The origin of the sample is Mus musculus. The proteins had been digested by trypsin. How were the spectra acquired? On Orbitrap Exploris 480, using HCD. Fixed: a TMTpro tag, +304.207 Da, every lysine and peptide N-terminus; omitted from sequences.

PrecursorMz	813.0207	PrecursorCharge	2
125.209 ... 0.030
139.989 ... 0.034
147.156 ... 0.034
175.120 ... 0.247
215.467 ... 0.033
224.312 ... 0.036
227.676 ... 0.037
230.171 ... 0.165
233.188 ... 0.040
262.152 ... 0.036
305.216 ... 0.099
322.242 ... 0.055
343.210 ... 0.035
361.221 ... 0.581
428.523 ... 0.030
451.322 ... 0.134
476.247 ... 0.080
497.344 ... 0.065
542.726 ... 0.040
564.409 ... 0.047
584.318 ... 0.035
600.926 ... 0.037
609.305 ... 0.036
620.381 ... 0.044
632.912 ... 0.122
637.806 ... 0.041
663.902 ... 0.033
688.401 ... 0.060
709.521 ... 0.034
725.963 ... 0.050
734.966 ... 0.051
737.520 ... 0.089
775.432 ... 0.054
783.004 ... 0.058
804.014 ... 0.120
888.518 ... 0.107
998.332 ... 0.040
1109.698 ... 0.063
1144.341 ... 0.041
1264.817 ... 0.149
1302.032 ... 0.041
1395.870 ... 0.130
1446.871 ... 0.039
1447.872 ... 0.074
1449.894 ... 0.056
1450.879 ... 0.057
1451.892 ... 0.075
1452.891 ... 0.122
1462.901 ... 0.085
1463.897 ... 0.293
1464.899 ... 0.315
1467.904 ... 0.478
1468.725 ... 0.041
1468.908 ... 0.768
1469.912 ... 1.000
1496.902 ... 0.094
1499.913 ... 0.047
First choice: KLSLVDVSR (confidence 0.99)
Monoisotopic mass: 1624.0169 Da; Precursor mass error: +6.1 ppm; Intensity explained: 27%; Bond coverage: 7 of 8; Order not shown by the fragments: L4-V5
Annotation:
m/z 175.120: y1
m/z 262.152: y2
m/z 305.216: whole tag
m/z 343.210: y3-H2O
m/z 361.221: y3
m/z 476.247: y4
m/z 632.912: b6^2
m/z 688.401: y6
m/z 709.521: a1
m/z 725.963: b8^2
m/z 737.520: b1
m/z 775.432: y7
m/z 804.014: parent-H2O^2
m/z 888.518: y8
m/z 1264.817: b6